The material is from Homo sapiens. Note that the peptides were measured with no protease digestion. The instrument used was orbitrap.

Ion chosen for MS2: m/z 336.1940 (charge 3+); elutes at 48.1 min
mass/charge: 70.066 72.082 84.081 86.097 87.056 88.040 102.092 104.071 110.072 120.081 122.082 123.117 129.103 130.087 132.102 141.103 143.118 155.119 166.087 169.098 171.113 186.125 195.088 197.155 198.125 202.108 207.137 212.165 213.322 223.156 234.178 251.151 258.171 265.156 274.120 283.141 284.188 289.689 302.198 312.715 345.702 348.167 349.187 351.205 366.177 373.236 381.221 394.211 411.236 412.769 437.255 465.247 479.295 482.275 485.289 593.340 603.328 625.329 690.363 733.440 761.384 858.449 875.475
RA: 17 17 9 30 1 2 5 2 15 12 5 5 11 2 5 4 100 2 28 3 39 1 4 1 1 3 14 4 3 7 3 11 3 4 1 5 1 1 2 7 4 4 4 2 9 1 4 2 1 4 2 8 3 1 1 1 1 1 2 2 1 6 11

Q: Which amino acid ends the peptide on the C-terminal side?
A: L/I, leucine or isoleucine.

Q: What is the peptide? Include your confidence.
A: HLDVKPANI
Estimated confidence: 99%

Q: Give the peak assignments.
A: y1 +I (132.102) | b2 +HL (251.151) | b3 +D (366.177) | b4 +V (465.247) | b5 +K (593.340) | b6(2+) +P (345.702) | b7(2+) +A (381.221) | b8 +N (875.475) | b3-H2O (348.167) | b8-NH3 (858.449) | a2 (223.156) | int. PAN (283.141) | int. KPAN (411.236) | imm(P) (70.066) | imm(V) (72.082) | imm(K-NH3) (84.081) | imm(L/I) (86.097) | imm(N) (87.056) | imm(D) (88.040) | imm(H) (110.072)

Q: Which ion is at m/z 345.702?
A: m/z: 345.702 | Ion: b6(2+) | Description: the first 6 residues (HLDVKP), charge 2+

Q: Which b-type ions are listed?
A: b2, b3, b4, b5, b6, b7 and b8.

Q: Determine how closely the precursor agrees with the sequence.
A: Calc. m/z 336.1942, error -0.6 ppm.